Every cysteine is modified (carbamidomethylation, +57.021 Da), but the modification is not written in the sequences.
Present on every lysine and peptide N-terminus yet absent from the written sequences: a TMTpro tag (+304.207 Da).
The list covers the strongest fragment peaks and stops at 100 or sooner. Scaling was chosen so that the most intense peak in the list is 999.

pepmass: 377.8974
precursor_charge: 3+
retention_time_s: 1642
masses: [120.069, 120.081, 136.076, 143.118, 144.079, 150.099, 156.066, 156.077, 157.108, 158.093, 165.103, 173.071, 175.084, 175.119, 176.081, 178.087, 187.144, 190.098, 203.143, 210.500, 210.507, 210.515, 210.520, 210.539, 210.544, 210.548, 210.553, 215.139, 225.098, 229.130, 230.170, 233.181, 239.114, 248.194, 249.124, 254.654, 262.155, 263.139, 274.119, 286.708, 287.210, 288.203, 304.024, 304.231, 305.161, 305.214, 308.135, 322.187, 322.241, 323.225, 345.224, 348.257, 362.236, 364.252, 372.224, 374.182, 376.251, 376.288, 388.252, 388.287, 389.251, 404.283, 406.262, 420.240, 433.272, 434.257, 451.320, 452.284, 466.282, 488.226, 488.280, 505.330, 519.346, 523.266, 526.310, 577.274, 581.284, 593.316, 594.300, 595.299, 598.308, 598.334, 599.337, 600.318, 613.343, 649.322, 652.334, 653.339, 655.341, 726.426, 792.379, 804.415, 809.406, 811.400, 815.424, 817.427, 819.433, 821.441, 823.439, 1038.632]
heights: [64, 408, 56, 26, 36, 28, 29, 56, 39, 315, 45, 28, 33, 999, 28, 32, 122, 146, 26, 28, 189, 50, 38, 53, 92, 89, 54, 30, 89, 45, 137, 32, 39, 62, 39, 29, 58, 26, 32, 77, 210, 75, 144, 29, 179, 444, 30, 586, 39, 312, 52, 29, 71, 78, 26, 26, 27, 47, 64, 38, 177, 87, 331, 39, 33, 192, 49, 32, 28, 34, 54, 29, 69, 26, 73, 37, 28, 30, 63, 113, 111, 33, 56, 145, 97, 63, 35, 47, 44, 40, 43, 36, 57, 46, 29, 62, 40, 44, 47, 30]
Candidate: TLSHTIR, near certain
Modifications: only the fixed ones; Theoretical neutral mass: 1130.6732 Da; Error: -2.5 ppm; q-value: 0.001; Protein match: Mitochondrial potassium channel (Ccdc51, Q5PPN7); Species: Rattus norvegicus; Measured neutral mass: 1130.670 Da
Marked peaks: 175.119 (y1), 305.214 (cleaved tag), 406.262 (b1), 158.093 (y1-NH3), 389.251 (y3), 613.343 (y5), 288.203 (y2), 526.310 (y4), 519.346 (b2), 726.426 (y6), 157.108 (y1-H2O), 254.654 (y4-H2O^2), 372.224 (b4^2)

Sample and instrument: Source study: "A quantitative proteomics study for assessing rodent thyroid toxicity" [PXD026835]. The sample was prepared from Rattus norvegicus. Recorded for this sample: strain: Wistar (RjHan:WI), male; material: liver; fraction: 1. The proteins were cleaved with trypsin. Precursors were fragmented using HCD; instrument: Q Exactive HF.